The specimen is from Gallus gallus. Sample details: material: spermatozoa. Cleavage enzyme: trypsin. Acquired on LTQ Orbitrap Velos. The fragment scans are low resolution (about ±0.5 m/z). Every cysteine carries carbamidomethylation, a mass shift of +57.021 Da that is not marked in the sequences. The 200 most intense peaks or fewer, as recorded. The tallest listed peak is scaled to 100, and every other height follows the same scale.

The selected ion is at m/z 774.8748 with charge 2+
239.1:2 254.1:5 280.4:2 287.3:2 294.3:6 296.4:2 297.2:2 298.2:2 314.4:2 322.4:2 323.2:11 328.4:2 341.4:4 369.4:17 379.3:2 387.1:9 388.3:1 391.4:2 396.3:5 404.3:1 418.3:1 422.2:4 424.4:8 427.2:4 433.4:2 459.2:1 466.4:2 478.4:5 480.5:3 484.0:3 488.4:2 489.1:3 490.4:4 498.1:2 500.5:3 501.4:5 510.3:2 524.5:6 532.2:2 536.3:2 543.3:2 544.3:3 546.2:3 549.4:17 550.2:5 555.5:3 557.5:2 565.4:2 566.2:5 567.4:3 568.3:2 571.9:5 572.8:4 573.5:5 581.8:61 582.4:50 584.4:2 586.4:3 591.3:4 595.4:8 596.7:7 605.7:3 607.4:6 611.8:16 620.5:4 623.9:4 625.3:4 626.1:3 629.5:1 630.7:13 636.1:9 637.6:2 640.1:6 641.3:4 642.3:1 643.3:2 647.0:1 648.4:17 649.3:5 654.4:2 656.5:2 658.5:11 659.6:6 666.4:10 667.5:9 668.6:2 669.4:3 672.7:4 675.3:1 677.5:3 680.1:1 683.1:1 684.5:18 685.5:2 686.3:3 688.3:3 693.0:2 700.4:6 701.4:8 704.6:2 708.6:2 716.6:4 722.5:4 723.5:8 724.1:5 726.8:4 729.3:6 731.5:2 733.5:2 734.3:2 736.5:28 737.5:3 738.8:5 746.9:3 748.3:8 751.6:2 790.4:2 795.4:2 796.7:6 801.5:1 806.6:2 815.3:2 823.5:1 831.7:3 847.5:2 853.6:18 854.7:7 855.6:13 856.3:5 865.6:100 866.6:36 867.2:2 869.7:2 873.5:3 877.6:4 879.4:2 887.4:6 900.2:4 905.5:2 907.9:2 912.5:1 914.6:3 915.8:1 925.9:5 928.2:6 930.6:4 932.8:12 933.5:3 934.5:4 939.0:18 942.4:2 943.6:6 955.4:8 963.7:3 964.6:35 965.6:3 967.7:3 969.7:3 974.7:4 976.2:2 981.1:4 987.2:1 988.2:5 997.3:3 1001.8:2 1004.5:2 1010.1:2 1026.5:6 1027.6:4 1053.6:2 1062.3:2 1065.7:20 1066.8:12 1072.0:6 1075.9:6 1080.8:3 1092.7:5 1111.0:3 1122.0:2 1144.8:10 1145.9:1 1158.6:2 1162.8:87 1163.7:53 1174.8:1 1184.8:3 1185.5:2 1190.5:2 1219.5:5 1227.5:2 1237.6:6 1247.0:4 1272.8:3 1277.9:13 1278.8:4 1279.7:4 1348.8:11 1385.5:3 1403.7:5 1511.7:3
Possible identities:
  EAADPTVEEELAFK | 0.99
Formula: C68H105N15O26; Backbone bonds with an ion: 11 of 13; From protein: Radial spoke head component 4A (LOC107049033, A0A8V0YSE6); Protein positions: 614-627; Protein's organism: Gallus gallus; Residues the ladder does not order: E1-A2, F13-K14
Peak annotations: {"294.3": "y2", "369.4": "b4-H2O", "387.1": "b4", "388.3": "b4 iso1", "466.4": "b5-H2O", "478.4": "y4", "557.5": "a6", "581.8": "y10^2", "607.4": "y5", "666.4": "b7-H2O", "684.5": "b7", "685.5": "b7 iso1", "736.5": "y6", "737.5": "y6 iso1", "865.6": "y7", "866.6": "y7 iso1", "964.6": "y8", "965.6": "y8 iso1", "1053.6": "b10-H2O", "1065.7": "y9", "1066.8": "y9 iso1", "1144.8": "y10-H2O", "1145.9": "y10-H2O iso1", "1162.8": "y10", "1163.7": "y10 iso1", "1184.8": "b11", "1277.9": "y11", "1278.8": "y11 iso1", "1348.8": "y12"}